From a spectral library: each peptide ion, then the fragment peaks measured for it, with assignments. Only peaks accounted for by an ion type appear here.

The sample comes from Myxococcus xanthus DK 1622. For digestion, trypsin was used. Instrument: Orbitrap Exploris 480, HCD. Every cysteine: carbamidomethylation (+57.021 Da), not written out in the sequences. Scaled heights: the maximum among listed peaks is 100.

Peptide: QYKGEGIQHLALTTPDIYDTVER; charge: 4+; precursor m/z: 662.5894
264.133	6	a2
279.096	6	internal YD
304.161	9	y2
314.136	5	internal TPD
326.171	10	internal PDI
382.682	7	y6-H2O^2
391.688	8	y6^2
403.232	12	y3
504.278	41	y4
521.259	7	b9^2
545.265	4	y9-H2O^2
554.270	41	y9^2
569.292	5	b10-NH3^2
577.804	6	b10^2
601.299	7	y5-H2O
604.808	13	b11-NH3^2
613.319	17	b11^2
619.305	87	y5
660.860	7	b12-H2O^2
669.861	13	b12^2
711.380	23	b13-H2O^2
720.384	11	b13^2
761.903	27	b14-H2O^2
762.404	29	b14-H2O^2 isotope
764.362	7	y6-H2O
770.908	18	b14^2
782.368	100	y6
867.950	15	b16-H2O^2
868.441	30	b16-NH3^2
876.950	40	b16^2
895.451	23	y7
924.487	5	b17-H2O^2
933.490	7	b17^2
933.996	9	b17^2 isotope
1010.479	18	y8
1107.533	17	y9
Confidence: almost certain, 99%